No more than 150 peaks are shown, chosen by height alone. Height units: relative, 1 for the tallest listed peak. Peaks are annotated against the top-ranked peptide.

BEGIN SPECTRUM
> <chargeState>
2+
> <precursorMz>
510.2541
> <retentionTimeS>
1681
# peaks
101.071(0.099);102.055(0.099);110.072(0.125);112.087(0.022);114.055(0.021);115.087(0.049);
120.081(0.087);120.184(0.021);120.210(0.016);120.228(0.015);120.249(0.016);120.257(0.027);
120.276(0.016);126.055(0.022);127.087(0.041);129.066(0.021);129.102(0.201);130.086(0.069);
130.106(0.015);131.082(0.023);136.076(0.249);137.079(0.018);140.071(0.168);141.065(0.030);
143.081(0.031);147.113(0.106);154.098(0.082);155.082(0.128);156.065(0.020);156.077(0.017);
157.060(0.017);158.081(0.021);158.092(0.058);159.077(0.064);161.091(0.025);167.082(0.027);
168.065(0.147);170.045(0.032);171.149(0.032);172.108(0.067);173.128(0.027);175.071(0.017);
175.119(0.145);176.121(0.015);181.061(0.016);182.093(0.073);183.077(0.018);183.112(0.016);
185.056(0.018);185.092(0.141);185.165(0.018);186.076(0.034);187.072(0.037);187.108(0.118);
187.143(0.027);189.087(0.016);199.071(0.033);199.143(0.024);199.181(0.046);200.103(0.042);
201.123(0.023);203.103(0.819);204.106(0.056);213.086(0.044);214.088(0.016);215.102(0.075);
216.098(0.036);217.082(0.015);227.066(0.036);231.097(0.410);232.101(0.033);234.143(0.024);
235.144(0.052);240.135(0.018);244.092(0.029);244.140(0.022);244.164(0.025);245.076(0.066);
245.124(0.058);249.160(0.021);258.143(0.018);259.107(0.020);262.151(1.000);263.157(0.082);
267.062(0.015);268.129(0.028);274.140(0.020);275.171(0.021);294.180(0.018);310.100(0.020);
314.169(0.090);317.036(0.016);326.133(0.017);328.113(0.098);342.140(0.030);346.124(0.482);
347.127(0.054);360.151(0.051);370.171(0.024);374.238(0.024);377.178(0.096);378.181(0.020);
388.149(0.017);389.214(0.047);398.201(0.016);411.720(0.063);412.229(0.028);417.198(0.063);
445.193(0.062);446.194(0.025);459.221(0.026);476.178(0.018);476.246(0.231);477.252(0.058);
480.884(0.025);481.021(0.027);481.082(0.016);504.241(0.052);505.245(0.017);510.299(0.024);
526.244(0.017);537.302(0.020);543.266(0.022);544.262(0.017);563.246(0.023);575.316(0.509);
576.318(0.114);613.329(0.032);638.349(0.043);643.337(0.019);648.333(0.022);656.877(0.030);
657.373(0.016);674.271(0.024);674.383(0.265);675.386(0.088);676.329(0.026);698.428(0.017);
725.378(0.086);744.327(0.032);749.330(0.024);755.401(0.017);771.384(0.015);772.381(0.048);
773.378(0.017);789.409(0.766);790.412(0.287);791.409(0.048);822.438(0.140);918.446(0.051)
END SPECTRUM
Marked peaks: 175.12 y1 +R, 262.15 y2 +S, 377.18 y3 +D, 476.25 y4 +V, 575.32 y5 +V, 674.38 y6 +V, 789.41 y7 +D, 918.45 y8 +E, 231.10 b2 +TE, 346.12 b3 +D, 445.19 b4 +V, 544.26 b5 +V, 158.09 y1-NH3, 244.14 y2-H2O, 245.12 y2-NH3, 360.15 y3-NH3, 459.22 y4-NH3, 772.38 y7-NH3, 213.09 b2-H2O, 328.11 b3-H2O, 203.10 a2, 417.20 a4, 171.15 internal-VV-CO, 187.11 internal-DV-CO, 199.14 internal-VV, 215.10 internal-DV, 217.08 internal-ED-CO, 227.07 internal-ED-H2O, 245.08 internal-ED, 314.17 internal-DVV, 102.06 imm(E), 112.09 imm(R-NH3), 176.12 y1 13C, 204.11 a2 13C, 214.09 b2-H2O 13C, 232.10 b2 13C, 263.16 y2 13C, 347.13 b3 13C, 378.18 y3 13C, 446.19 b4 13C, 477.25 y4 13C, 576.32 y5 13C, 675.39 y6 13C, 773.38 y7-NH3 13C, 790.41 y7 13C, 791.41 y7 13C2
Sequence: TEDVVVDSR
Probability: 99%
Mods: none
Formula: C41H70N12O18
Calculated monoisotopic mass: 1018.4931 Da
Precursor mass error: +0.5 ppm
Explained intensity: 62%
Bonds covered: 8 of 8
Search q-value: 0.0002
Residues the ladder does not order: none

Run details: Sample organism: Drosophila melanogaster. The enzyme used for digestion was trypsin. Instrument: Q Exactive, HCD.